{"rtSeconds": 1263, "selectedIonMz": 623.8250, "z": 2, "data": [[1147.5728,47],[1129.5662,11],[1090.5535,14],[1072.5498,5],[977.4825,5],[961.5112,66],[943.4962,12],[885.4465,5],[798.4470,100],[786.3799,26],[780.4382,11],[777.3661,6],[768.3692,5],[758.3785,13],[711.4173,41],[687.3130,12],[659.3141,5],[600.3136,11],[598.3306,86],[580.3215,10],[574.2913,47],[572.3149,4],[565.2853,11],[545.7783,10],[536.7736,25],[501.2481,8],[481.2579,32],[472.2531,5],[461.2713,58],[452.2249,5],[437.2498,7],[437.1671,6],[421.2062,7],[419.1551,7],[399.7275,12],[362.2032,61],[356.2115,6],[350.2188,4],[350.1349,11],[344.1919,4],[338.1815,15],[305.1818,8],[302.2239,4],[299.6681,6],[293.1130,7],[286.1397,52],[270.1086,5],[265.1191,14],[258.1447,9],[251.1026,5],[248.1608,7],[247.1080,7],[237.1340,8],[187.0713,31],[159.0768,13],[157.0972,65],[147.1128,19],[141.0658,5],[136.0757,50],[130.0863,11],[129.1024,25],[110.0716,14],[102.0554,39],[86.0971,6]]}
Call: VGEYSLHVGGTK - confident, 99%
Modified residues: none | Elemental formula: C55H87N15O18 | Monoisotopic mass: 1245.6354 Da | Intensity explained: 94% | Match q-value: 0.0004 | Measured neutral mass: 1245.635 Da
Annotated peaks: Imm-L/I = 86.0971, Imm-E = 102.0554, Imm-H = 110.0716, a_2 = 129.1024, y_1-17 = 130.0863, Imm-Y = 136.0757, internal GT-18 = 141.0658, y_1 = 147.1128, b_2 = 157.0972, internal GT = 159.0768, internal GE = 187.0713, internal HV = 237.1340, y_2 = 248.1608, internal YS = 251.1026, a_3 = 258.1447, internal EY-28 = 265.1191, b_3 = 286.1397, internal EY = 293.1130, y_6(2+) = 299.6681, y_3 = 305.1818, internal SLH = 338.1815, y_4-18 = 344.1919, internal GEY = 350.1349, internal LHV = 350.2188, y_7(2+) = 356.2115, y_4 = 362.2032, y_8(2+) = 399.7275, internal GEYS = 437.1671, internal SLHV = 437.2498, y_5 = 461.2713, y_9-18(2+) = 472.2531, y_9(2+) = 481.2579, internal YSLH = 501.2481, y_10-18(2+) = 536.7736, y_10(2+) = 545.7783, y_11-18(2+) = 565.2853, y_11(2+) = 574.2913, y_6-18 = 580.3215, y_6 = 598.3306, y_7 = 711.4173, a_7 = 758.3785, b_7-18 = 768.3692, y_8-18 = 780.4382, b_7 = 786.3799, y_8 = 798.4470, b_8 = 885.4465, y_9-18 = 943.4962, y_9 = 961.5112, y_10-18 = 1072.5498, y_10 = 1090.5535, y_11-18 = 1129.5662, y_11 = 1147.5728

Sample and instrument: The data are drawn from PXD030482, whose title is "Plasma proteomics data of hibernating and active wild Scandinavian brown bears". The sample under study is from Ursus arctos arctos. Sample conditions: material: blood plasma (EDTA); extract: 50K MWCO filter permeate. Enzymatic digestion was performed using trypsin. Peptides were fragmented with HCD and the spectra were recorded on Q Exactive HF.